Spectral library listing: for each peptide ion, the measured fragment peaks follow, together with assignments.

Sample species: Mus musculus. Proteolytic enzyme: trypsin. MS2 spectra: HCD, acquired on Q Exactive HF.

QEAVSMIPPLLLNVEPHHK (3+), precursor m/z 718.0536
"120.080","41"
"129.102","13" (y1-H2O+)
"136.075","25"
"141.102","19"
"143.117","14"
"147.112","10" (y1+)
"159.091","19"
"169.096","27"
"175.118","17"
"183.149","13" (internal IP-CO)
"191.084","10" (internal SM-CO)
"191.117","10"
"195.076","11"
"211.143","14" (internal IP)
"212.102","9"
"213.086","10"
"217.136","17" (internal MI-CO)
"219.078","18" (internal SM)
"228.133","10" (internal LN)
"230.111","21" (a2+)
"235.117","10" (internal PH)
"240.097","13" (b2-H2O+)
"240.133","10" (internal AVS-H2O)
"241.080","13" (b2-NH3+)
"245.129","10" (internal MI)
"258.107","29" (b2+)
"258.143","10" (internal AVS)
"266.160","20" (y2-H2O+)
"284.170","42" (y2+)
"308.195","31" (internal IPP)
"311.133","13" (b3-H2O+)
"312.117","25" (b3-NH3+)
"329.144","32" (b3+)
"383.190","22"
"410.203","11" (b4-H2O+)
"411.184","18" (b4-NH3+)
"421.226","11" (y3+)
"421.278","22" (internal IPPL)
"480.207","19"
"498.216","13" (b5-NH3+)
"518.282","69" (y4+)
"608.815","11"
"610.260","10"
"628.275","24" (b6-H2O+)
"647.321","13" (y5+)
"676.395","12"
"688.388","10" (y12-H2O++)
"697.398","100" (y12++)
"741.355","35" (b7-H2O+)
"746.389","12" (y6+)
"759.370","15" (b7+)
"791.417","14"
"860.430","30" (y7+)
"862.455","29"
"876.517","22"
"973.517","36" (y8+)
"1048.540","34" (b10-H2O+)
"1086.601","19" (y9+)
"1087.586","9"
"1110.624","20"
"1119.572","12"
"1216.614","9"
"1296.734","30" (y11+)
"1393.793","45" (y12+)
Confidence in the match: firm, 99%

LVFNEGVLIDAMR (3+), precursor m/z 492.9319
"120.081","75" (imm F)
"129.102","21"
"130.065","10"
"130.086","6"
"136.075","12"
"147.112","13"
"158.092","16" (y1-NH3+)
"159.091","4"
"174.069","6"
"175.089","5"
"175.118","64" (y1+)
"185.164","56" (a2+)
"187.071","5" (internal EG)
"199.180","35" (internal LI-CO)
"201.123","4" (internal ID-CO)
"213.158","29" (b2+)
"217.097","6"
"227.102","5"
"227.174","7" (internal LI)
"229.117","7" (internal ID)
"239.211","4"
"244.092","19" (internal NE)
"245.128","4"
"262.117","26" (internal FN)
"270.180","11" (internal GVL)
"283.102","6" (internal NEG-H2O)
"286.140","4" (internal EGV)
"289.132","20" (y2-NH3+)
"300.154","7" (internal IDA)
"301.112","21" (internal NEG)
"304.953","4"
"304.988","6"
"306.158","7" (y2+)
"318.177","12"
"338.135","4"
"342.199","5" (internal LID)
"360.168","12" (y3-NH3+)
"374.132","7"
"377.195","92" (y3+)
"381.210","5"
"383.154","5"
"385.152","4"
"391.159","12" (internal FNE)
"400.178","5" (internal NEGV)
"407.153","5"
"431.154","18"
"431.259","6"
"448.180","6" (internal FNEG)
"475.191","4" (y4-NH3+)
"496.238","6"
"499.300","4"
"502.226","5"
"544.240","5"
"547.253","4"
"603.309","4" (b5+)
"605.305","100" (y5+)
"615.311","4"
"643.304","14" (b6-NH3+)
"660.333","6" (b6+)
"714.385","5"
"718.390","62" (y6+)
"872.353","4"
"874.470","6" (y8+)
"1003.522","6" (y9+)
Confidence in the match: firm, 99%

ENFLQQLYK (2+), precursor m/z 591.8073
"120.081","100" (imm F)
"129.065","3"
"129.102","25" (y1-H2O+)
"130.065","4"
"130.086","21" (y1-NH3+)
"131.117","3"
"136.075","29" (imm Y)
"147.112","31" (y1+)
"157.132","5"
"159.091","8"
"169.132","3"
"170.678","2"
"173.127","5"
"175.118","23"
"181.060","10"
"185.164","6"
"187.144","3"
"197.126","4"
"199.070","9"
"199.180","3"
"201.122","5"
"209.054","3"
"216.098","5" (a2+)
"226.082","24" (b2-H2O+)
"229.118","3"
"233.163","5"
"240.096","5"
"242.149","4" (internal LQ)
"244.091","22" (b2+)
"244.164","5"
"245.697","3"
"249.159","4"
"257.123","6" (internal QQ)
"258.935","2"
"301.185","5"
"304.978","11"
"310.176","17" (y2+)
"325.184","3"
"328.128","11"
"345.154","6"
"370.205","10" (internal LQQ)
"373.148","14" (b3-H2O+)
"391.161","3" (b3+)
"423.258","5" (y3+)
"441.211","4"
"483.282","2"
"534.289","3" (y4-NH3+)
"551.315","6" (y4+)
"661.351","3"
"662.348","14" (y5-NH3+)
"679.380","17" (y5+)
"792.458","14" (y6+)
"875.838","3"
"931.437","3"
"939.524","6" (y7+)
Confidence in the match: firm, 99%